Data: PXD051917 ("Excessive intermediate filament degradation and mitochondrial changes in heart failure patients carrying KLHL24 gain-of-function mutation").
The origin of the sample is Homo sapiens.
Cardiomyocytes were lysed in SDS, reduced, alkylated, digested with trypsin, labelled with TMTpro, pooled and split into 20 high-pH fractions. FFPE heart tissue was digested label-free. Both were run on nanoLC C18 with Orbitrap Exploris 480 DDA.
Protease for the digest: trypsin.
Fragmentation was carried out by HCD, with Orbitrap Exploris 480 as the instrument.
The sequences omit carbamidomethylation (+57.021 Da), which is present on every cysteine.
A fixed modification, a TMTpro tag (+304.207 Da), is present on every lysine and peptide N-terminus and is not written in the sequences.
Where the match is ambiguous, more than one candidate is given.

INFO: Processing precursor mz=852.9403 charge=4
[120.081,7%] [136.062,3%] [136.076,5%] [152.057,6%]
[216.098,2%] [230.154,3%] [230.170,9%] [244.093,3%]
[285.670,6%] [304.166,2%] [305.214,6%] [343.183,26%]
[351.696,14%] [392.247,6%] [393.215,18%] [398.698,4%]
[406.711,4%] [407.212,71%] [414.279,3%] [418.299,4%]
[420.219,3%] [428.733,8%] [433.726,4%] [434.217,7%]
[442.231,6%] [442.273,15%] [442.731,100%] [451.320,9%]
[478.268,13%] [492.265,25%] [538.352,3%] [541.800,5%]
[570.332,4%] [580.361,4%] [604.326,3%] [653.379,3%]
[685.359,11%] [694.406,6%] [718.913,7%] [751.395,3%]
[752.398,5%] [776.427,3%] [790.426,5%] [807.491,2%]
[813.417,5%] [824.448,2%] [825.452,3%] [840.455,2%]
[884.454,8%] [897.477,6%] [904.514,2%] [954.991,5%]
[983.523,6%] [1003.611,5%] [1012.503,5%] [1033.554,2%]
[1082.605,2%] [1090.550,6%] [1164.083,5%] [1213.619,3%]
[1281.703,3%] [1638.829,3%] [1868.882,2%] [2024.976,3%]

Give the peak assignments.
y(1) 451.320
y(2) 580.361
y(3) 694.406
y(4) 807.491
y(6) 1003.611
y(9)++ 718.913
y(10)++ 776.427
y(11)++ 840.455
y(12)++ 897.477
y(13)++ 954.991
y(14)++ 1012.503
y(16)++ 1090.550
y(17)++ 1164.083
y(18)++ 1213.619
b(1) 442.273
b(2) 570.332
b(2)++ 285.670
b(3) 685.359
b(3)++ 343.183
b(4) 813.417
b(4)++ 407.212
b(5) 884.454
b(5)++ 442.731
b(6) 983.523
b(6)++ 492.265
b(7)++ 541.800
b(4)-NH3++ 398.698
b(5)-H2O++ 433.726
b(5)-NH3++ 434.217
a(1) 414.279
QD-CO internal 216.098
QD internal 244.093
VFG internal 304.166
imm(F) 120.081
imm(Y) 136.076
cleaved tag 305.214

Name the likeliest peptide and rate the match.
- HQDQAVVFGVDDNQDYNRPVINEK | 99%

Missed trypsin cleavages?
No missed cleavages.

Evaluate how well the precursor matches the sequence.
Error in ppm: -1.0 (calculated m/z 852.9412).